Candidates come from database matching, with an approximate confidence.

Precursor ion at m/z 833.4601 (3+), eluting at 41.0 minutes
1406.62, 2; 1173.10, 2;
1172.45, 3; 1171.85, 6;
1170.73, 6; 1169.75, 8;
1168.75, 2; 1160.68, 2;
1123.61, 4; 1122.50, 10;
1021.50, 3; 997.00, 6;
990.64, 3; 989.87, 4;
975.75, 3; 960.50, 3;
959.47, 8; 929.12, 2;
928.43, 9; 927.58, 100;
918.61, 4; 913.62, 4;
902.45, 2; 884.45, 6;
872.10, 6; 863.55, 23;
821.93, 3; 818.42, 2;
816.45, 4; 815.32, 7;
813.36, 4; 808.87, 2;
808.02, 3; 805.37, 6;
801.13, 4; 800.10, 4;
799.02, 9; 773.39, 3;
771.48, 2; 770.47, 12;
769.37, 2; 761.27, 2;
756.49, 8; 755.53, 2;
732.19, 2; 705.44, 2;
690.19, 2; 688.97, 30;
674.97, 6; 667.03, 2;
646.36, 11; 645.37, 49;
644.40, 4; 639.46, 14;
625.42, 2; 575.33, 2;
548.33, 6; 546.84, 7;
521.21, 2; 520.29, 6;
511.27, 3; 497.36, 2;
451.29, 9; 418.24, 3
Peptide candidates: {"[TMTpro]-SQPPVAHAGQVYGEQPPK[TMTpro]": "99%"}
Mods: a TMTpro tag on the N-terminus and a TMTpro tag on K18
Elemental formula: C100[13C]14H178N26[15N]4O32
Precursor mass error: +0.4 ppm
Bond coverage: 14 of 17
Protein match: Caskin-1 (CASKIN1, Q8WXD9)
Organism: Homo sapiens
Measured neutral mass: 2497.358 Da
Identified fragments:
ion	m/z
b15++	927.58
y3	645.37
b11++	688.97
b14++	863.55
b10++	639.46
b12++	770.47
y3 iso1	646.36
y7	1122.50
b13++ or y12-H2O++	799.02
y1	451.29
y6	959.47
y4-NH3	756.49
b8++	546.84
y2	548.33
b2	520.29
b5	813.36
y7 iso1	1123.61
b7	1021.50
y12++	808.02
b7++	511.27
y4	773.39
y6 iso1	960.50
b9++	575.33
y5	902.45
y10	1406.62
b2 iso1	521.21

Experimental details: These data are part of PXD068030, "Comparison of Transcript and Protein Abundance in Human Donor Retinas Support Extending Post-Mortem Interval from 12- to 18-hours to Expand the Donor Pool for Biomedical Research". Taxon: Homo sapiens. Sample conditions: material: retina (macular punch inferior to fovea); mixed in multiplex: post-mortem interval 12 h and 18 h, 7 donors; fraction: high pH fraction 23% acetonitrile. Proteolysis: trypsin. Instrument: Orbitrap Eclipse (fragmentation by CID). Fragment tolerance: 0.5 m/z.